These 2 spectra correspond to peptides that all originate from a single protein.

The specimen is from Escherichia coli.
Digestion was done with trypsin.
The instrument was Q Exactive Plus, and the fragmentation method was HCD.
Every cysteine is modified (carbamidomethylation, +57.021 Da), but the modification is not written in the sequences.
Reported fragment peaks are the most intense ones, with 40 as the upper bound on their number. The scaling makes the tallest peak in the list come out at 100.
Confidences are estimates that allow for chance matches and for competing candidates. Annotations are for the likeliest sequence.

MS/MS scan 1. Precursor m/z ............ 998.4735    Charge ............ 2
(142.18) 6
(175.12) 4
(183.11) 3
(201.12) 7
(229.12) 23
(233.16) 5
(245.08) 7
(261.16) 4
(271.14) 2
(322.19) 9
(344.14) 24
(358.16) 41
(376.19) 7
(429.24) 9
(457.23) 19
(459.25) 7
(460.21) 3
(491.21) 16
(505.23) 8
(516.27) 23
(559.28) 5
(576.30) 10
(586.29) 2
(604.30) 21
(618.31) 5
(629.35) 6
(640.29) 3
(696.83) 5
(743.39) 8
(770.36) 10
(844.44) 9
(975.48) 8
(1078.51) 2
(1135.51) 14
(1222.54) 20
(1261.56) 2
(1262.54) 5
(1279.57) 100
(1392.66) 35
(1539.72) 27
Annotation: 175.12 = y(1) +R, 322.19 = y(2) +F, 459.25 = y(3) +H, 516.27 = y(4) +G, 629.35 = y(5) +I, 743.39 = y(6) +N, 844.44 = y(7) +T, 975.48 = y(8) +M, 1135.51 = y(9) +C, 1222.54 = y(10) +S, 1279.57 = y(11) +G, 640.29 = y(11) 2+, 1392.66 = y(12) +I, 696.83 = y(12) 2+, 1539.72 = y(13) +F, 770.36 = y(13) 2+, 229.12 = b(2) +ID, 358.16 = b(3) +E, 457.23 = b(4) +V, 604.30 = b(5) +F, 1261.56 = y(11)-H2O, 1262.54 = y(11)-NH3, 586.29 = b(5)-H2O, 201.12 = a(2), 429.24 = a(4), 576.30 = a(5), 233.16 = internal FI-CO, 245.08 = internal DE, 261.16 = internal FI, 344.14 = internal DEV, 376.19 = internal EVF, 491.21 = internal DEVF
Call: IDEVFIGSCMTNIGHFR [99%]

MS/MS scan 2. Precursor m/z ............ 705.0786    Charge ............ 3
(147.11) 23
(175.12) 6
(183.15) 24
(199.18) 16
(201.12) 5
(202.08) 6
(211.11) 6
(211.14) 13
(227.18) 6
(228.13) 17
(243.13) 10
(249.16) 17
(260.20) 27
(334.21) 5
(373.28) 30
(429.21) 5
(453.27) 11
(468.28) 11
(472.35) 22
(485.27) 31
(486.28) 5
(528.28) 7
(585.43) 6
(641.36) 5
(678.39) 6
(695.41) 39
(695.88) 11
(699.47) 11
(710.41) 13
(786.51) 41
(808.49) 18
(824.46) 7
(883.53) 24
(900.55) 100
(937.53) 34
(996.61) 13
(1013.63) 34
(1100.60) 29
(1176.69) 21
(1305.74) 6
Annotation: 147.11 = y(1) +K, 260.20 = y(2) +L, 373.28 = y(3) +L, 472.35 = y(4) +V, 585.43 = y(5) +I, 699.47 = y(6) +N, 786.51 = y(7) +S, 900.55 = y(8) +N, 1013.63 = y(9) +L, 1176.69 = y(10) +Y, 1305.74 = y(11) +E, 228.13 = b(2) +LN, 485.27 = b(4) +KE, 695.41 = b(6) +PI, 808.49 = b(7) +I, 937.53 = b(8) +E, 1100.60 = b(9) +Y, 883.53 = y(8)-NH3, 996.61 = y(9)-NH3, 211.11 = b(2)-NH3, 678.39 = b(6)-NH3, 183.15 = internal PI-CO, 199.18 = internal II-CO, 202.08 = internal NS, 211.14 = internal PI, 227.18 = internal II, 243.13 = internal IE, 429.21 = internal LNSN, 453.27 = internal EPII, 468.28 = internal KEPI
Call: LNKEPIIEYLNSNIVLLK [99%]

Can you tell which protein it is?
Aconitate hydratase B (acnB, P36683).

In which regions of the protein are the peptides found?
LNKEPIIEYLNSNIVLLK (611-628), IDEVFIGSCMTNIGHFR (702-718).

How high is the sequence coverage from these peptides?
Covered residues: 35/865 (4%).